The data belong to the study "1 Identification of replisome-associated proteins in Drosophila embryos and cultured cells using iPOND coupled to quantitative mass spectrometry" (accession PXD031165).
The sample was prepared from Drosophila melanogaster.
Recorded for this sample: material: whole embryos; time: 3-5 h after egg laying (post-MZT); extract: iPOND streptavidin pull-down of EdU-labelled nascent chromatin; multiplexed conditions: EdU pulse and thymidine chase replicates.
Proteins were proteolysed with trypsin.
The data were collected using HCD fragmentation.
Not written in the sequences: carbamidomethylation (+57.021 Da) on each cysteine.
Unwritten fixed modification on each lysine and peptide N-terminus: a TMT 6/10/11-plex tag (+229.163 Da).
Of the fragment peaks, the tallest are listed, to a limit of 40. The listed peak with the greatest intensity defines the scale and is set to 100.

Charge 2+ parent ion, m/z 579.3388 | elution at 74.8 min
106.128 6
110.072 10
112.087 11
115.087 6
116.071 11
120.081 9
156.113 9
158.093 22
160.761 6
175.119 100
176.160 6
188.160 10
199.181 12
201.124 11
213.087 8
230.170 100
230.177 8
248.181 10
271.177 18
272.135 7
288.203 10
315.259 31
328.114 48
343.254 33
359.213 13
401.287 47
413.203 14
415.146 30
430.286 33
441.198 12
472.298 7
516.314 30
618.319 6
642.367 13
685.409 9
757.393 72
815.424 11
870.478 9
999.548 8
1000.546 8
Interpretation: LSPDDIIR, probability 99%
PTMs: only the fixed ones
Molecular formula: C48[13C]4H89N12[15N]O16
Precursor error: -2.1 ppm
Backbone bonds with an ion: 6 of 7
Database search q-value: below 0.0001
Source protein: FI22004p1 (cg7879, Q9W0D6)
Taxon: Drosophila melanogaster
Measured neutral mass: 1156.663 Da
Fragment assignments: 175.119 y1, 288.203 y2, 401.287 y3, 516.314 y4, 815.424 y7, 343.254 b1, 430.286 b2, 642.367 b4, 757.393 b5, 870.478 b6, 158.093 y1-NH3, 271.177 y2-NH3, 315.259 a1, 213.087 internal PD, 328.114 internal PDD, 415.146 internal SPDD, 441.198 internal PDDI, 112.087 immonium R-NH3, 230.170 whole tag